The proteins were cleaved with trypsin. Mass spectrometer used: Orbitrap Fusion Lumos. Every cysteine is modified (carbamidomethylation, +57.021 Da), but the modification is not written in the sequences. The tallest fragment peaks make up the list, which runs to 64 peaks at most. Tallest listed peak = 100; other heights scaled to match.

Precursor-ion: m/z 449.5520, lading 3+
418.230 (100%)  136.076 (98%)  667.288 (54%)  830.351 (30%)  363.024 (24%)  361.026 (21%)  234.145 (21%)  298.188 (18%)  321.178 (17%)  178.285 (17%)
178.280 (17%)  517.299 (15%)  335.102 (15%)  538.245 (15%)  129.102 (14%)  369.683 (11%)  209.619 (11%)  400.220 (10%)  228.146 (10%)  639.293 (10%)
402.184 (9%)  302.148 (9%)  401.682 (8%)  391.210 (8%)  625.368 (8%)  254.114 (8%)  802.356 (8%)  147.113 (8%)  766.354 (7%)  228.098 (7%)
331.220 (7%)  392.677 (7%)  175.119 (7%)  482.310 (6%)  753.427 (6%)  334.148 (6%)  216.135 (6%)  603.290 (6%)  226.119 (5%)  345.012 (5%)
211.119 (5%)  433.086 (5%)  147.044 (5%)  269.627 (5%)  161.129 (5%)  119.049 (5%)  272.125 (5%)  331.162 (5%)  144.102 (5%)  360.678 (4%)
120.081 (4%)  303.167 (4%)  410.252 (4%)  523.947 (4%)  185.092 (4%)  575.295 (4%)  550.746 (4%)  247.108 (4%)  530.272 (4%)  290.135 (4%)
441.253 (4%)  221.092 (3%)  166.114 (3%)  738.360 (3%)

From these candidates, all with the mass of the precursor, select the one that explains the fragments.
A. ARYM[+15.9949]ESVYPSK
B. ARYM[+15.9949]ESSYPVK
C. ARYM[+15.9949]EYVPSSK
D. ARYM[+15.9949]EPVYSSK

Option C.

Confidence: almost certain
Annotated peaks: y1-H2O 129.10, Y immonium 136.08, y1 147.11, int PS 185.09, y4++ 209.62, b2-NH3 211.12, y2-H2O 216.14, b2 228.15, y2 234.15, int PSS-H2O 254.11, b4++ 269.63, int PSS 272.13, y3-H2O 303.17, y3 321.18, b5++ 334.15, b3 391.21, y4-H2O 400.22, y4 418.23, y5 517.30, b4 538.25, b5-CH4SO 603.29, a5 639.29, b5 667.29, b6-CH4SO 766.35, a6 802.36, b6 830.35